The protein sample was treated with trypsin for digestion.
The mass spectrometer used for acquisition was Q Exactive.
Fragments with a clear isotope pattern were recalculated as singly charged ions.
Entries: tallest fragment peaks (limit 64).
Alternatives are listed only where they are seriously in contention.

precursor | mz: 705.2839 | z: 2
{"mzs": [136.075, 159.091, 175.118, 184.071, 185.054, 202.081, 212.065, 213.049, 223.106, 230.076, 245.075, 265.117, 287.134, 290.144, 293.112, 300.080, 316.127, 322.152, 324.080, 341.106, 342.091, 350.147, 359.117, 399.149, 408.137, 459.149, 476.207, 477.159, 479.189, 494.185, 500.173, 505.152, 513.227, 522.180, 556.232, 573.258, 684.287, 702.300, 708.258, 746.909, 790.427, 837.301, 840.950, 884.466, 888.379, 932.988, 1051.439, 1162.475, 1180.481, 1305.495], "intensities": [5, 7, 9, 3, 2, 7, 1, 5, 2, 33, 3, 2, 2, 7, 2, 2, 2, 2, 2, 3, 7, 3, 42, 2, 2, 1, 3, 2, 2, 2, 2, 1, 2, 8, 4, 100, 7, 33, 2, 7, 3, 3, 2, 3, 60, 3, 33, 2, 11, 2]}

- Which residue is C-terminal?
  That is arginine (R).

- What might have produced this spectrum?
  NDEYWEPGEDR
Estimated confidence: 99%

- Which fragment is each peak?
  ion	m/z
y1	175.118
y2	290.144
y4	476.207
y5	573.258
y5 2+	287.134
y6	702.300
y7	888.379
y8	1051.439
y9	1180.481
b2	230.076
b3	359.117
b4	522.180
b5	708.258
b6	837.301
y5-NH3	556.232
y6-H2O	684.287
y9-H2O	1162.475
b2-H2O	212.065
b2-NH3	213.049
b3-H2O	341.106
b3-NH3	342.091
b4-NH3	505.152
a2	202.081
a4	494.185
internal DE	245.075
internal EY-CO	265.117
internal EY	293.112
internal WE	316.127
internal YW-CO	322.152
internal YW	350.147
internal PGED	399.149
internal DEY	408.137
internal EYW	479.189
imm Y	136.075
imm W	159.091

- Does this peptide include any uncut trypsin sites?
  Count: 0.